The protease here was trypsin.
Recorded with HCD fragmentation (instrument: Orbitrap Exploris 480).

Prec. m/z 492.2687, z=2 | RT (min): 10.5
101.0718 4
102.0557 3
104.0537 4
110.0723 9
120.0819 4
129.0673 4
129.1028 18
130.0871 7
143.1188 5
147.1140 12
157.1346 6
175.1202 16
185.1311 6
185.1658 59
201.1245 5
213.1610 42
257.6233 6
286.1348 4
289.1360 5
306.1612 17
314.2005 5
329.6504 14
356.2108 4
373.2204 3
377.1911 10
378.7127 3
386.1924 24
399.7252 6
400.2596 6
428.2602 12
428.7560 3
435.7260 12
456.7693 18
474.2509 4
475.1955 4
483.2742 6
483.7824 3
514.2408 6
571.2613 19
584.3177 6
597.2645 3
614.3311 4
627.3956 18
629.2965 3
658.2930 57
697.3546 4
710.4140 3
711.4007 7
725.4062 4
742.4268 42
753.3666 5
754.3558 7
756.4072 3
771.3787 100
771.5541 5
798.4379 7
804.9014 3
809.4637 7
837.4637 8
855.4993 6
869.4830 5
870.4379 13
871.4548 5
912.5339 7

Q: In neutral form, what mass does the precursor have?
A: From (m/z − 1.00728) × 2 we get 982.523 Da.

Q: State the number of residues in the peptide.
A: The peptide is 9 residues long.

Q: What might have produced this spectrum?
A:
1. IVLSGHSDR (high)

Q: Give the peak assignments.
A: 175.1202 -> y1 +R, 514.2408 -> y4 +HSD, 257.6233 -> y4^2+, 571.2613 -> y5 +G, 286.1348 -> y5^2+, 658.2930 -> y6 +S, 329.6504 -> y6^2+, 771.3787 -> y7 +L, 386.1924 -> y7^2+, 435.7260 -> y8^2+ +V, 213.1610 -> b2 +IV, 753.3666 -> y7-H2O, 754.3558 -> y7-NH3, 377.1911 -> y7-H2O^2+, 185.1658 -> a2, 201.1245 -> int(LS), 110.0723 -> imm. H

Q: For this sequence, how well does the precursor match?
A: Calculated m/z: 492.2671; error: +3.3 ppm.

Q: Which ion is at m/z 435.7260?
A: The ion observed at m/z 435.7260 is y8^2+. It represents the last 8 residues (VLSGHSDR), charge 2+.

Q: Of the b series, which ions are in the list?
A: b2.